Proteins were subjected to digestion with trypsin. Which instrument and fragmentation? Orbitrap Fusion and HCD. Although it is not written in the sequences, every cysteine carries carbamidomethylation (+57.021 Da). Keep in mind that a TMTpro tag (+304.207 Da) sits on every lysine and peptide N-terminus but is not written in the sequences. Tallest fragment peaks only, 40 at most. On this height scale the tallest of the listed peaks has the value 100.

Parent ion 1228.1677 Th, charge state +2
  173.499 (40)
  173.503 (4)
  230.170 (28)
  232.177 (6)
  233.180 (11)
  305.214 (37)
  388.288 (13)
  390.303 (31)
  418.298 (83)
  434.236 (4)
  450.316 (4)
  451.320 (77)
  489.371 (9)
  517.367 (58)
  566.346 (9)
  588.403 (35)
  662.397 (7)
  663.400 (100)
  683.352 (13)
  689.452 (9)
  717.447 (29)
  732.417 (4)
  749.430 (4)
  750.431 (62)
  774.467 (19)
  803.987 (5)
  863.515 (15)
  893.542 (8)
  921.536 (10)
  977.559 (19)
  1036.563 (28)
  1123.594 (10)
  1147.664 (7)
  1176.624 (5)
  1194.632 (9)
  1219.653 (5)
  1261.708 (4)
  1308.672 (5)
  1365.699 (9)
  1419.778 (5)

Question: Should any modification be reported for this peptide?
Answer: None to report.

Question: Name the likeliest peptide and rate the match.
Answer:
1. LVAEGFDSANGINISPDK	secure

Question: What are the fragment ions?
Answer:
tag ion	305.214
a1	390.303
b1	418.298
y1	451.320
a2	489.371
b2	517.367
y2	566.346
b3	588.403
y3	663.400
a4	689.452
b4	717.447
y4-H2O	732.417
y4	750.431
b5	774.467
y5	863.515
a6	893.542
b6	921.536
y6	977.559
b7	1036.563
b8	1123.594
y8	1147.664
b9-H2O	1176.624
b9	1194.632
p-NH3 2+	1219.653
y9	1261.708
b10	1308.672
b11	1365.699
y11	1419.778

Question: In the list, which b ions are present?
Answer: b1, b2, b3, b4, b5, b6, b7, b8, b9, b10 and b11.